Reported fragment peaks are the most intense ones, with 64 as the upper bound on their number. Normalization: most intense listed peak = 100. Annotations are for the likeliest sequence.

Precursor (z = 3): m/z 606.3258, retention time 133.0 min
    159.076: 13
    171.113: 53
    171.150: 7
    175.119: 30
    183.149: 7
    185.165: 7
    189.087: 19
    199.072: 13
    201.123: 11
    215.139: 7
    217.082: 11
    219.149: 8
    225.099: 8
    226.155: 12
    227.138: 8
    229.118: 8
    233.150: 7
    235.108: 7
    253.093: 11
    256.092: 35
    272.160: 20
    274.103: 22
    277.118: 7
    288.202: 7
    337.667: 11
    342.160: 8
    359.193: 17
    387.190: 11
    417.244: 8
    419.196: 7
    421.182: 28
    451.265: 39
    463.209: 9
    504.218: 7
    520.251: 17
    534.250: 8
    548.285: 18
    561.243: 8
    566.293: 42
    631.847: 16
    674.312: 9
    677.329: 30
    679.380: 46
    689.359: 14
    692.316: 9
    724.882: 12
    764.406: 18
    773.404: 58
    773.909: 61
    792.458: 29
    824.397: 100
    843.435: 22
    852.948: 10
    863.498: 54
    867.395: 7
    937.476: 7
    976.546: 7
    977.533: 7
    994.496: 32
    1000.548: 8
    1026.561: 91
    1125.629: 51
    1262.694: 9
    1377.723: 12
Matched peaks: 175.119: y_1+ +R | 288.202: y_2+ +L | 451.265: y_3+ +Y | 566.293: y_4+ +D | 679.380: y_5+ +L | 792.458: y_6+ +L | 863.498: y_7+ +A | 1026.561: y_8+ +Y | 1125.629: y_9+ +V | 1262.694: y_10+ +H | 631.847: y_10++ | 1377.723: y_11+ +N[+0.9840] | 689.359: y_11++ | 724.882: y_12++ +A | 773.404: y_13++ +P | 171.113: b_2+ +IG | 272.160: b_3+ +T | 548.285: y_4-H2O+ | 764.406: y_13-H2O++ | 843.435: y_15-H2O++ | 337.667: b_7-H2O++ | 159.076: internal GT | 201.123: internal LD-CO | 225.099: internal N[+0.9840]H-CO | 229.118: internal LD | 235.108: internal YA | 253.093: internal N[+0.9840]H | 421.182: internal PAN[+0.9840]H | 520.251: internal PAN[+0.9840]HV | 773.909: y_13++ isotope
Top candidate: IGTPAN[+0.9840]HVYALLDYLR, very high
Chemical formula: C84H129N21O24 | Calculated mass: 1815.9519 Da | Error: +2.0 ppm | Bonds covered: 14 of 15 | Protein's organism: Aquifex aeolicus

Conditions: Sample from Aquifex aeolicus. Experimental condition: strain: VF5; material: cells; medium: SME mineral medium with H2/CO2 and thiosulfate; time: late exponential phase; extract: soluble fraction. The proteins had been digested by trypsin. The mass spectrometer used was Q Exactive, with HCD as the fragmentation method.